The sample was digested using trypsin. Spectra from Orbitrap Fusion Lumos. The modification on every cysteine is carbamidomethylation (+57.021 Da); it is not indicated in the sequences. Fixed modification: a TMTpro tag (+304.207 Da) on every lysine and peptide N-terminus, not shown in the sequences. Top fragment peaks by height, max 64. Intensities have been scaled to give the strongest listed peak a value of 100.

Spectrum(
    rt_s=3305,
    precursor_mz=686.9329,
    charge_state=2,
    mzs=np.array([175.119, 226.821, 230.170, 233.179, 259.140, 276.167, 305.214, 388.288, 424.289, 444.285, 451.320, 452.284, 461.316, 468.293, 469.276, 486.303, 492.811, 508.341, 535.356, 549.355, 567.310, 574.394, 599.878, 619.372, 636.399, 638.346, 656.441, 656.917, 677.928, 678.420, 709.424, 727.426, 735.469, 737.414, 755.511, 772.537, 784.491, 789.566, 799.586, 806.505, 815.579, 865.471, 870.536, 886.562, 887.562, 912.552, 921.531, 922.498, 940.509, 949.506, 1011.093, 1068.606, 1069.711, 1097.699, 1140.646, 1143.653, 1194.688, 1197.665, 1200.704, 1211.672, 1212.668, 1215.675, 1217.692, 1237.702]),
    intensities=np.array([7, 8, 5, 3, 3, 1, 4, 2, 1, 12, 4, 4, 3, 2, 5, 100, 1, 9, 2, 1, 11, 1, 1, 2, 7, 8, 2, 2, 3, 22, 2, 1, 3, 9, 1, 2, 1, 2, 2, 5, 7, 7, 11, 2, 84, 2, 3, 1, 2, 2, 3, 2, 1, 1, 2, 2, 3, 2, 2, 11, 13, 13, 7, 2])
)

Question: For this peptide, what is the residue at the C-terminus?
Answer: Arginine, i.e. R.

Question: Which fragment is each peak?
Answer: 175.119 y1 | 259.140 y2-17 | 276.167 y2 | 305.214 whole tag | 444.285 b5(2+) | 461.316 b1 | 468.293 y4-18 | 469.276 y4-17 | 486.303 y4 | 492.811 b6(2+) | 549.355 b7(2+) | 574.394 b2 | 599.878 b8(2+) | 656.441 b3-17 | 677.928 p-18(2+) | 678.420 p-17(2+) | 755.511 b4-17 | 772.537 b4 | 870.536 b5-17 | 887.562 b5 | 912.552 y8 | 1069.711 a7 | 1097.699 b7

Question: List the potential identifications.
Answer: RLVVDPITR - 99%
Likely co-fragmented peptide: FDAVQGK/2 at m/z 686.91, with 451.320 y1 | 508.341 y2 | 567.310 b2 | 636.399 y3 | 638.346 b3 | 735.469 y4 | 737.414 b4 | 806.505 y5 | 865.471 b5 | 921.531 y6 | 922.498 b6